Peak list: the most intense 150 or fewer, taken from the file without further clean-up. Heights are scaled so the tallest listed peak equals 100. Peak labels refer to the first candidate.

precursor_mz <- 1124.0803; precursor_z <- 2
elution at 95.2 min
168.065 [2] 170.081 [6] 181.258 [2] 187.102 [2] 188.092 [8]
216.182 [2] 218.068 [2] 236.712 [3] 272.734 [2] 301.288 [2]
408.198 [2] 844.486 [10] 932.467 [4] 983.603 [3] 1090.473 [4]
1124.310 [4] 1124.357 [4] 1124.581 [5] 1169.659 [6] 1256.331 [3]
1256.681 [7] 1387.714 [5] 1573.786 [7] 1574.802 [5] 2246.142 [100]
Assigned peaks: y7 844.486; y10 +PLD 1169.659; y11 +S 1256.681; y12 +M 1387.714; y14 +GE 1573.786; y14+i 1574.802
Peptide call: IGTISTTGEMSPLDAREDLIK, probability 90%
Modified residues: none | Bonds covered: 5 of 20 | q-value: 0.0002 | Measured neutral mass: 2246.146 Da

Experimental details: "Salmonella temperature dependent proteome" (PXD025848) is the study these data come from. The sample derives from Salmonella enterica subsp. enterica serovar Typhimurium str. 14028S. Conditions of this sample: strain: 14028s (NCTC 12023); genotype: wild type; material: whole cell lysate; treatment: growth temperature 20 °C; medium: LB medium. Peptides were produced with trypsin as the protease. The data come from Q Exactive.